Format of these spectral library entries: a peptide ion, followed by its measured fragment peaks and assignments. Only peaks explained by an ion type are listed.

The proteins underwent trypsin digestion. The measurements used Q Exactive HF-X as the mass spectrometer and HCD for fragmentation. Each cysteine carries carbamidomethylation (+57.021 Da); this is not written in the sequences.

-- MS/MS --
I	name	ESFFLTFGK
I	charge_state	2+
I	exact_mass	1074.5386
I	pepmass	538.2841
mz[102.06]=0.03 a1+
mz[120.08]=1.00 immonium F
mz[129.10]=0.06 y1-H2O+
mz[130.09]=0.02 y1-NH3+
mz[147.11]=0.03 y1+
mz[186.13]=0.03 y2-H2O+
mz[189.09]=0.06 a2+
mz[199.07]=0.08 b2-H2O+
mz[204.14]=0.15 y2+
mz[217.08]=0.04 b2+
mz[344.20]=0.03 int FLT-H2O
mz[346.14]=0.07 b3-H2O+
mz[351.21]=0.18 y3+
mz[362.21]=0.02 int FLT
mz[452.26]=0.29 y4+
mz[493.21]=0.04 b4-H2O+
mz[547.33]=0.03 y5-H2O+
mz[565.34]=0.28 y5+
mz[712.41]=0.19 y6+
mz[859.49]=0.06 y7+
mz[946.51]=0.02 y8+
Conf.: 99%

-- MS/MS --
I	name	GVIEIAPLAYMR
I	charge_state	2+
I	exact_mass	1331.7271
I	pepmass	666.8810
mz[129.10]=0.14 a2+
mz[136.08]=0.03 immonium Y
mz[157.10]=0.12 b2+
mz[175.12]=0.07 y1+
mz[185.17]=0.06 int VI-CO
mz[213.16]=0.03 int VI
mz[215.14]=0.12 int IE-CO
mz[243.14]=0.38 int IE
mz[270.18]=0.26 b3+
mz[282.18]=0.03 int IAP
mz[306.16]=0.02 y2+
mz[314.17]=0.03 int EIA
mz[353.22]=0.04 int APLA
mz[356.22]=0.10 int IEI
mz[371.24]=0.09 a4+
mz[375.71]=0.10 y6++
mz[381.22]=0.05 b4-H2O+
mz[399.23]=0.29 b4+
mz[469.23]=0.04 y3+
mz[484.32]=0.03 a5+
mz[512.32]=0.05 b5+
mz[540.27]=0.04 y4+
mz[555.36]=0.02 a6+
mz[583.35]=0.02 b6+
mz[653.36]=0.03 y5+
mz[733.38]=0.04 y6-NH3+
mz[750.41]=1.00 y6+
mz[821.44]=0.78 y7+
mz[934.53]=0.46 y8+
mz[1045.56]=0.03 y9-H2O+
mz[1063.57]=0.38 y9+
mz[1176.66]=0.05 y10+
Conf.: 99%